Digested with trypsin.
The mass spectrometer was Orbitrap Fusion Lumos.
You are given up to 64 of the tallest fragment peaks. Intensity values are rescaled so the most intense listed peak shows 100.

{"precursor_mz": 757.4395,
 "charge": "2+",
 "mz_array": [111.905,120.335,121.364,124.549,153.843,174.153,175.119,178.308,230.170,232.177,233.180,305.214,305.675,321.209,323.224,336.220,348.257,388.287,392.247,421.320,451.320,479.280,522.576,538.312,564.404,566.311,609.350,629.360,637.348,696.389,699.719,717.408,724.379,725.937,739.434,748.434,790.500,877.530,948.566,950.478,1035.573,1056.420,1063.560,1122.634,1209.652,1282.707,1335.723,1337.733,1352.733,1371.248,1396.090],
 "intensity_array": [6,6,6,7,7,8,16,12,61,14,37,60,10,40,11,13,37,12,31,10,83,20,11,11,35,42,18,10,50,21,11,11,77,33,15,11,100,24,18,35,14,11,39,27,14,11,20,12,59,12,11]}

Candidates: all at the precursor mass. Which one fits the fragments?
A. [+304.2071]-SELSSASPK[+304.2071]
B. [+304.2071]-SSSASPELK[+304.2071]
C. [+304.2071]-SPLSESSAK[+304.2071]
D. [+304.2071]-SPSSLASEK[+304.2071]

Answer: B ([+304.2071]-SSSASPELK[+304.2071]). Compare the matched b and y ions: 4 for A, 13 for B, 4 for C and 4 for D.

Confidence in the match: 99%
Peaks accounted for: 451.32 [y1+]; 564.40 [y2+]; 790.50 [y4+]; 877.53 [y5+]; 948.57 [y6+]; 1122.63 [y8+]; 392.25 [b1+]; 479.28 [b2+]; 566.31 [b3+]; 637.35 [b4+]; 724.38 [b5+]; 950.48 [b7+]; 1063.56 [b8+]; 538.31 [a3+]; 609.35 [a4+]; 696.39 [a5+]; 748.43 [precursor-H2O++]; 305.21 [intact tag]